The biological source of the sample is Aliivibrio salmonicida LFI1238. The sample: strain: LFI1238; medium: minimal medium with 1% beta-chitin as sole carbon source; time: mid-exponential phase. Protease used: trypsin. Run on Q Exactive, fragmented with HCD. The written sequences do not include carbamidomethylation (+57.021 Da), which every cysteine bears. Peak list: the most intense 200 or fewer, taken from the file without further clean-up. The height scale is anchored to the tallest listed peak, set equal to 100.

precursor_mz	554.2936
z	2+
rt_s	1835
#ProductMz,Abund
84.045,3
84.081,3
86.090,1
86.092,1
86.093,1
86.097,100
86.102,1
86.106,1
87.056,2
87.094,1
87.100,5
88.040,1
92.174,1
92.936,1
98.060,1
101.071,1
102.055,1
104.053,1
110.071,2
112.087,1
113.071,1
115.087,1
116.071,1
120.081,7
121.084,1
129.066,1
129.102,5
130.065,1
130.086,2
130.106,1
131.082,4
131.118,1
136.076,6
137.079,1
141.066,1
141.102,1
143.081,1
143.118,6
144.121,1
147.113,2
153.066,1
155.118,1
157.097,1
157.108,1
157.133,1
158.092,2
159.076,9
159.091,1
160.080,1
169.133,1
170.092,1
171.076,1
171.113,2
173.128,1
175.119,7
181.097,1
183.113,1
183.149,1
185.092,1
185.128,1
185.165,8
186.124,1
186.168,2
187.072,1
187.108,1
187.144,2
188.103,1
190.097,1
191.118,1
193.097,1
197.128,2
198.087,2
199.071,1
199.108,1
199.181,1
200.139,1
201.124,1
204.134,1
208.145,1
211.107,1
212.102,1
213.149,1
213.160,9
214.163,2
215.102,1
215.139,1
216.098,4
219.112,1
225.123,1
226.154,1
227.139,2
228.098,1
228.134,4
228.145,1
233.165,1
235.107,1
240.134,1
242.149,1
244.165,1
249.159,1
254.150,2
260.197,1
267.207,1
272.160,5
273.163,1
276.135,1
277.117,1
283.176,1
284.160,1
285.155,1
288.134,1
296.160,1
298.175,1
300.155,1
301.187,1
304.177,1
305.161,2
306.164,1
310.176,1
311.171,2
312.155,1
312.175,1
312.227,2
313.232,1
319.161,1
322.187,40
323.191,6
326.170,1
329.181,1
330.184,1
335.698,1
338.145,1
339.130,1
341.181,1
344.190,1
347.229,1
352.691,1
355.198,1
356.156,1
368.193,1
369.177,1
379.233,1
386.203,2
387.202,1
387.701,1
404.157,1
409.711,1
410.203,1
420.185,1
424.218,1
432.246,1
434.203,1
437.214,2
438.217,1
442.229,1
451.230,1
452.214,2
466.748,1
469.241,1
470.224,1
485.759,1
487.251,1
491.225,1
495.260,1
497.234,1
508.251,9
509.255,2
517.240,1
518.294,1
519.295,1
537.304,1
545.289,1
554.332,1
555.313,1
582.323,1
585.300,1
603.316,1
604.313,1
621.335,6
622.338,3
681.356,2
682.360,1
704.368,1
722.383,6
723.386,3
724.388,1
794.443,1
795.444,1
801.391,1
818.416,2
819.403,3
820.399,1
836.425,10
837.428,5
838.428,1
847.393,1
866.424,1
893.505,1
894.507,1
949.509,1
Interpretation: TGINTIADFR
Conf.: 99%
Elemental formula: C48H78N14O16; Backbone bonds with an ion: 8 of 9; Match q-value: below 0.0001; Organism: Aliivibrio salmonicida; Precursor neutral mass: 1106.573 Da; Order not fixed by the main ion series: T1-G2
Explained peaks:
175.119	y1
322.187	y2
437.214	y3
508.251	y4
621.335	y5
311.171	y5^2+
722.383	y6
836.425	y7
949.509	y8
159.076	b2
272.160	b3
386.203	b4
487.251	b5
157.108	y1-H2O
158.092	y1-NH3
304.177	y2-H2O
305.161	y2-NH3
420.185	y3-NH3
491.225	y4-NH3
704.368	y6-H2O
352.691	y6-H2O^2+
818.416	y7-H2O
819.403	y7-NH3
409.711	y7-H2O^2+
410.203	y7-NH3^2+
466.748	y8-NH3^2+
495.260	y9-NH3^2+
141.066	b2-H2O
254.150	b3-H2O
368.193	b4-H2O
369.177	b4-NH3
469.241	b5-H2O
470.224	b5-NH3
582.323	b6-H2O
131.082	a2
244.165	a3
545.289	p-H2O^2+
143.118	int. GI-CO
157.133	int. IA-CO
171.113	int. GI
185.128	int. IA
187.072	int. AD
187.144	int. TI-CO
188.103	int. NT-CO
197.128	int. TI-H2O
198.087	int. NT-H2O
200.139	int. IN-CO
215.139	int. TI
216.098	int. NT
228.134	int. IN
285.155	int. GIN
300.155	int. IAD
329.181	int. INT
86.097	imm. L/I
87.056	imm. N
88.040	imm. D
112.087	imm. R-NH3
120.081	imm. F
121.084	imm. F iso1
144.121	int. GI-CO iso1
160.080	b2 iso1
273.163	b3 iso1
306.164	y2-NH3 iso1
323.191	y2 iso1
330.184	int. INT iso1
438.217	y3 iso1
509.255	y4 iso1
622.338	y5 iso1
723.386	y6 iso1
724.388	y6 iso2
820.399	y7-NH3 iso1
837.428	y7 iso1
838.428	y7 iso2
Further peaks fit a co-eluting peptide: VLVIYGGGSIK [z=2] - y1 147.113, b2 213.160, y2 260.197, b3 312.227, y3 347.229, y6 518.294, y7 681.356, y8 794.443, y9 893.505